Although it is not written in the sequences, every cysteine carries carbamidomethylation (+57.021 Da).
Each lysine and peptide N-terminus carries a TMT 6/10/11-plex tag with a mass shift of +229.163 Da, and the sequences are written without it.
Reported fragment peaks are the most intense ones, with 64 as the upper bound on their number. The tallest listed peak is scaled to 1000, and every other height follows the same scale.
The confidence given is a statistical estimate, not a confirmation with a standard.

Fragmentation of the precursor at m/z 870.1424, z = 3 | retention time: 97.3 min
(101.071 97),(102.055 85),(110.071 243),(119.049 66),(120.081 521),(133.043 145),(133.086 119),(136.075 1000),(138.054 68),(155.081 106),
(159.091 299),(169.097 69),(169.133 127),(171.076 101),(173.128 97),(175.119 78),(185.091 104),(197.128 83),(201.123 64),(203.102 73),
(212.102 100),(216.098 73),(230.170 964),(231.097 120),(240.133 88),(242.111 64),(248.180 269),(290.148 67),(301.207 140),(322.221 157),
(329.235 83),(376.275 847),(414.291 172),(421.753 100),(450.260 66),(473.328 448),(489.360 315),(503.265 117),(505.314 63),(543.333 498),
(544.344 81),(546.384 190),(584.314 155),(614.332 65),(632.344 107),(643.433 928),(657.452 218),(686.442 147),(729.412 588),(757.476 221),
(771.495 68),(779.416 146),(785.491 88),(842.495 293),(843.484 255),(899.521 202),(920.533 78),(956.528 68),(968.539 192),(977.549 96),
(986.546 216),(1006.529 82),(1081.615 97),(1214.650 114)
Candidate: ALEWLGSIDTGGTTGYNPGLK
Match probability: 99%
Modified residues: only the fixed ones; Calculated monoisotopic mass: 2607.3950 Da; Source protein: Ig heavy chain variable region (A0A6B9SDM9); Organism: Bos taurus; Order taken from the database: I8-D9, T10-G15
Interpreted peaks: 102.055: Imm-E; 136.075: Imm-Y; 155.081: internal PG; 159.091: Imm-W; 173.128: internal SI-CO; 185.091: internal TT-H2O; 201.123: internal SI; 203.102: internal TT; 212.102: internal NP; 216.098: internal TGG; 230.170: intact tag; 301.207: b1; 322.221: y4++; 376.275: y1; 414.291: b2; 489.360: y2; 543.333: b3; 546.384: y3; 643.433: y4; 729.412: b4; 757.476: y5; 842.495: b5; 899.521: b6; 920.533: y6; 968.539: b7-H2O; 986.546: b7; 1081.615: b8-H2O; 1214.650: b9

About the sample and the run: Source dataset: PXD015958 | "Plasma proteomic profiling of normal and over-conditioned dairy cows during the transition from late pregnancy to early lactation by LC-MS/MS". Sample source (organism): Bos taurus. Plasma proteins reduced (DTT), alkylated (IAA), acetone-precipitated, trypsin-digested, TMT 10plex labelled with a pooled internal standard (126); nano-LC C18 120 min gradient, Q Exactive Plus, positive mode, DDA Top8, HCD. Conditions of this sample: strain: Holstein; material: blood plasma. Enzyme: trypsin. The peptides were measured on Q Exactive Plus.